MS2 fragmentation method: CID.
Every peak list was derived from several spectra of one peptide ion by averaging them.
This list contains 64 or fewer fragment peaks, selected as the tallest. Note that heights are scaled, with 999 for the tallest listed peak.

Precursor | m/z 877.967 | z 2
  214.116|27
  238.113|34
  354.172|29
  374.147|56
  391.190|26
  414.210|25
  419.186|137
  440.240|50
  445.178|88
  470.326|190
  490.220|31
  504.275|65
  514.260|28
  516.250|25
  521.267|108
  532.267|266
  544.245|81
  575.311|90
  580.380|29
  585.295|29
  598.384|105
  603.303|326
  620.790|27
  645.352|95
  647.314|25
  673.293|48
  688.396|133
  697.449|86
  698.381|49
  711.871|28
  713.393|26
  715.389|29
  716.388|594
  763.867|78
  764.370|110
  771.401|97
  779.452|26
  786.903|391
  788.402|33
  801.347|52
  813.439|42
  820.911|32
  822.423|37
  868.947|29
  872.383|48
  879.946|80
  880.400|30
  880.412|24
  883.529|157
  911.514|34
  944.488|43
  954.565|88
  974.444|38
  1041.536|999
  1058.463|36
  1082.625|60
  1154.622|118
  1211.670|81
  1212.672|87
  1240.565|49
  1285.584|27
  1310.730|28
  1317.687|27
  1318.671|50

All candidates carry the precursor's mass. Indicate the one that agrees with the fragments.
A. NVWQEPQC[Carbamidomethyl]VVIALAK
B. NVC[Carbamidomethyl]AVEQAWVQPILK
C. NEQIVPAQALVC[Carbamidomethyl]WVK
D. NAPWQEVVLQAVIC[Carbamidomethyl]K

B (NVC[Carbamidomethyl]AVEQAWVQPILK). Matched ions (b and y): 3 for A, 18 for B, 0 for C and 0 for D.

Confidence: near certain
Fragment ions: {"470.326": "y4", "883.529": "y7", "598.384": "y5", "771.401": "y13^2+", "445.178": "b4", "954.565": "y8", "1212.672": "y10 isotope", "697.449": "y6", "544.245": "b5", "1211.670": "y10", "1082.625": "y9", "374.147": "b3", "801.347": "b7", "673.293": "b6", "872.383": "b8", "1058.463": "b9", "868.947": "prec-H2O^2+", "1310.730": "y11", "1285.584": "b11", "214.116": "b2", "414.210": "internal WVQ", "516.250": "a5"}